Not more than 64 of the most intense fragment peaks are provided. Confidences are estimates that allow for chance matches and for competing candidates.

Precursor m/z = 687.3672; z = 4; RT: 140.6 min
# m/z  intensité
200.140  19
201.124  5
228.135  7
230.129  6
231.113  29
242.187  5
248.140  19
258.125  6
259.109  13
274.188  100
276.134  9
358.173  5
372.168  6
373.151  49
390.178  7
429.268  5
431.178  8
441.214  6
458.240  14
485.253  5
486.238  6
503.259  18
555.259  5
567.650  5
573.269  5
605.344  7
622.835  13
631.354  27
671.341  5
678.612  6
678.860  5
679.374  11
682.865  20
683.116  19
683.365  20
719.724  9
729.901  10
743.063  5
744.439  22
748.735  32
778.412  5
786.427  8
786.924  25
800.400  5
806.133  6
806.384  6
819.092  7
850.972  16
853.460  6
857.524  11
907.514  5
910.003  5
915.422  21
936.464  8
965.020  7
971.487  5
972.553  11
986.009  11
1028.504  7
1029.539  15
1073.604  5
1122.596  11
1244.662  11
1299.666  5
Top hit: QFNISVEDIKNTLGNTDIIKNDVR
Confidence in the match: secure
Not ruled out: none
PTMs: none | Chemical formula: C118H196N34O41 | Error: +3.6 ppm | Intensity explained: 83% | Bonds covered: 19 of 23 | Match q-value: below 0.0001 | Species: Staphylococcus aureus | Residues the ladder does not order: Q1-F2, G14-N15, N21-D22, V23-R24
Peak assignments: internal NI-CO 200.140, internal IS 201.124, internal NI 228.135, internal IK 242.187, a2 248.140, b2-H2O 258.125, b2-NH3 259.109, y2 274.188, b2 276.134, internal KND 358.173, b3-H2O 372.168, b3-NH3 373.151, b3 390.178, y7^2+ 429.268, internal SVED 431.178, b4-H2O 485.253, b4-NH3 486.238, b4 503.259, y15^3+ 567.650, b5-NH3 573.269, y16^3+ 605.344, y11^2+ 622.835, y5 631.354, y12^2+ 679.374, p-H2O^4+ 682.865, p-NH3^4+ 683.116, p-NH3^4+ iso1 683.365, y19^3+ 719.724, y13^2+ 729.901, y6 744.439, b20^3+ 748.735, y14-NH3^2+ 778.412, y21^3+ 786.427, y14^2+ 786.924, b7-H2O 800.400, y15^2+ 850.972, y7 857.524, y16^2+ 907.514, b8-H2O 915.422, b17-H2O^2+ 936.464, y17^2+ 965.020, y8 972.553, b9-H2O 1028.504, y18^2+ 1029.539, y9 1073.604, b20^2+ 1122.596, y11 1244.662

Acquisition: Organism(s): Staphylococcus aureus. Sample details: material: cytoplasmic proteins; method: label-free nanoLC-MS/MS. Proteins were digested with trypsin.